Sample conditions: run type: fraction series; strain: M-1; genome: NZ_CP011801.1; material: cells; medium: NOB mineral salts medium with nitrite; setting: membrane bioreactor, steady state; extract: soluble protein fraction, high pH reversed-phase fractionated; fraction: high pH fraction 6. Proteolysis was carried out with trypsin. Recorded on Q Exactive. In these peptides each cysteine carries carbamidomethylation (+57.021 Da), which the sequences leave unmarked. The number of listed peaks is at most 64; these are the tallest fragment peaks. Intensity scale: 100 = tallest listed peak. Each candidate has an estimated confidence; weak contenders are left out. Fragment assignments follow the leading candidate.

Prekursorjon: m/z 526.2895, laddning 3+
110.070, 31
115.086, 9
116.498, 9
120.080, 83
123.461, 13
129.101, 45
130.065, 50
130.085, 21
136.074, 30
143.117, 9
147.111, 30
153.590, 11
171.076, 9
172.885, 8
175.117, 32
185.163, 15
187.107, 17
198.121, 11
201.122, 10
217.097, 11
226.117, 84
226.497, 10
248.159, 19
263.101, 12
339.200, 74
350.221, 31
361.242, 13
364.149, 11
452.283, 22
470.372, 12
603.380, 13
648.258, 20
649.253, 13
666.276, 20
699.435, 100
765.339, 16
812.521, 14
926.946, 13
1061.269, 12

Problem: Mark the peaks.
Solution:
120.080 imm F
129.101 y1-H2O
130.085 y1-NH3
147.111 y1
198.121 int PQ-CO
226.117 int PQ
248.159 y2
263.101 b2
339.200 int LPQ
350.221 y6²⁺
361.242 y3
364.149 b3
452.283 int LPQL
648.258 b6-H2O
666.276 b6
699.435 y6
765.339 b7
812.521 y7

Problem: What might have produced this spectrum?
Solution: FDTSTNVLPQLLTK (near certain)

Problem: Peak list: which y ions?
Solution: y1, y2, y3, y6 and y7.

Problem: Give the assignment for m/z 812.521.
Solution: For m/z 812.521, the assignment is y7: the last 7 residues (LPQLLTK), charge 1+.

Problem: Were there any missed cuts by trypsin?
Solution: None.